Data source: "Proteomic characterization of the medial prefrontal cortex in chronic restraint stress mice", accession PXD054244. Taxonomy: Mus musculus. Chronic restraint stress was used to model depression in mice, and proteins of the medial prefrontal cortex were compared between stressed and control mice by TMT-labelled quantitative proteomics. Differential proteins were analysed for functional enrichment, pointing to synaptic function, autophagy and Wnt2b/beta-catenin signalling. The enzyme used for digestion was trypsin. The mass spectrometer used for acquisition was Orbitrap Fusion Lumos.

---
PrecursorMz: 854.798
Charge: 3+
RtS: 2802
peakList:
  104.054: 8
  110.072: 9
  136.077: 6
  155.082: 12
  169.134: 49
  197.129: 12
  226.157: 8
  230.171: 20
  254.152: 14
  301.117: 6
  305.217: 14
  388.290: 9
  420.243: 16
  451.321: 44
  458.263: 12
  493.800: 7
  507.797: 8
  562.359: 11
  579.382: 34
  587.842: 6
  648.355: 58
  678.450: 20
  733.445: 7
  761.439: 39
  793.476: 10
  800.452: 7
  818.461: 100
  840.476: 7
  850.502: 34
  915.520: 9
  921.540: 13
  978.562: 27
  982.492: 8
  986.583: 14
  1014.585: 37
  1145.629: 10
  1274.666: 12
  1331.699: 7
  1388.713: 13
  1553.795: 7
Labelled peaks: 451.321 y1 | 579.382 y2 | 678.450 y3 | 793.476 y4 | 850.502 y5 | 921.540 y6 | 978.562 y7 | 587.842 y9++ | 420.243 b1 | 648.355 b3 | 761.439 b4 | 818.461 b5 | 915.520 b6 | 1014.585 b7 | 1145.629 b8 | 1274.666 b9 | 1331.699 b10 | 1388.713 b11 | 562.359 y2-NH3 | 800.452 b5-H2O | 733.445 a4 | 986.583 a7 | 155.082 int. GP | 169.134 int. PV-CO | 197.129 int. PV | 254.152 int. GPV | 301.117 int. GAGD | 104.054 imm(M) | 305.217 intact tag
ID: (tmtpro)-DIDLGPVMEGGPVGAGDVQK(tmtpro)
Confidence: 99%
Could also be: -
PTMs: a TMTpro tag on the N-terminus and a TMTpro tag on K20 | Formula: C99[13C]14H186N24[15N]4O36S | Source protein: Transport and Golgi organization protein 1 homolog (Mia3, Q8BI84) | Residues: 1135-1154 | Organism: Mus musculus